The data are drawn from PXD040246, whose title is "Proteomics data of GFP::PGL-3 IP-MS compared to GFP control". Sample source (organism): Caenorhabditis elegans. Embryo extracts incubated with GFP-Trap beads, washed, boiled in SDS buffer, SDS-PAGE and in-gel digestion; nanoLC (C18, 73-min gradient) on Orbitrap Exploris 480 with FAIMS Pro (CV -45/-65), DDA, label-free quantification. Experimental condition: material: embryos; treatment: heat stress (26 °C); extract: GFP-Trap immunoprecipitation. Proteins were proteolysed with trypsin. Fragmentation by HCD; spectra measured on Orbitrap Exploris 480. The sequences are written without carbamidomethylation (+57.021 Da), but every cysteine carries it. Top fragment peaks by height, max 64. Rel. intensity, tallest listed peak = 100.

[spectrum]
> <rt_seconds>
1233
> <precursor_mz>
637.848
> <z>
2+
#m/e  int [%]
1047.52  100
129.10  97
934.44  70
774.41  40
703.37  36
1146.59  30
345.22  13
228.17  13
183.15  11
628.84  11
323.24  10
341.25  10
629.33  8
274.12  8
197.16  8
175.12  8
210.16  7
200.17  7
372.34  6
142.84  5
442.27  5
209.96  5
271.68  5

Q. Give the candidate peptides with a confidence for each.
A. KVLCAGTAELGR
Confidence in the match: confident, 99%

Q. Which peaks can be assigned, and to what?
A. 175.12: y1 | 200.17: a2 | 210.16: b2-18 | 228.17: b2 | 274.12: LC internal | 323.24: b3-18 | 341.25: b3 | 345.22: y3 | 628.84: precursor-18(2+) | 629.33: b6 | 703.37: y7 | 774.41: y8 | 934.44: y9 | 1047.52: y10 | 1146.59: y11

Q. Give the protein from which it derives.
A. Inositol monophosphatase ttx-7 (ttx-7, Q19420), residues 259 to 270.

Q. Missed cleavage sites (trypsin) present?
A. Missed cleavage count: 1; located after K1.

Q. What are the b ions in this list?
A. b2, b3 and b6.

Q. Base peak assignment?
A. Identity of m/z 1047.52: y10 - the last 10 residues (LCAGTAELGR), charge 1+.